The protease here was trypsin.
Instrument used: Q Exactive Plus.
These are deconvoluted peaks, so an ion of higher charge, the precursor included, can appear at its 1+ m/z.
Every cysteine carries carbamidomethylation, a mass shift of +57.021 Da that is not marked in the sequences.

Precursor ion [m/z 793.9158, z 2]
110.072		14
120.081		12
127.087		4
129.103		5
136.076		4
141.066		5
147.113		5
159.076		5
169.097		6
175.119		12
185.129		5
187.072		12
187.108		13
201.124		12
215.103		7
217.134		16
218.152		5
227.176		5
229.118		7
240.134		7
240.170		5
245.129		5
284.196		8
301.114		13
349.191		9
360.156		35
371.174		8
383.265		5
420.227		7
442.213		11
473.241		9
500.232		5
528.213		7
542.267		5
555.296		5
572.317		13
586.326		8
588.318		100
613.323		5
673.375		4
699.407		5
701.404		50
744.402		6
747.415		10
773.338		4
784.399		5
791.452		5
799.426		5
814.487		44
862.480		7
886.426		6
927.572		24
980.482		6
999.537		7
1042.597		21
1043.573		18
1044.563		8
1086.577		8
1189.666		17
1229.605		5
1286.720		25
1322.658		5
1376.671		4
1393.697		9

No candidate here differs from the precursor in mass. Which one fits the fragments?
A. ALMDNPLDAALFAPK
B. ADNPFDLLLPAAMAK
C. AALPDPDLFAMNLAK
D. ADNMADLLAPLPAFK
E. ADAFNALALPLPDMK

Answer: B

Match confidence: very strong
Annotation: imm(F) (120.081); y1-H2O+ (129.103); y1+ (147.113); a2+ (159.076); int PA (169.097); b2+ (187.072); y2-NH3+ (201.124); int PF-CO (217.134); y2+ (218.152); int LL (227.176); int DL (229.118); int PAA (240.134); int PF (245.129); b3+ (301.114); y3+ (349.191); int PFD (360.156); int PAAM (371.174); y4+ (420.227); int PAAMA (442.213); int PFDL (473.241); b5-NH3+ (528.213); y11-H2O++ (586.326); y6+ (588.318); int PFDLLL (699.407); y7+ (701.404); y8+ (814.487); b8+ (886.426); y9+ (927.572); y10+ (1042.597); y11+ (1189.666); y12+ (1286.720)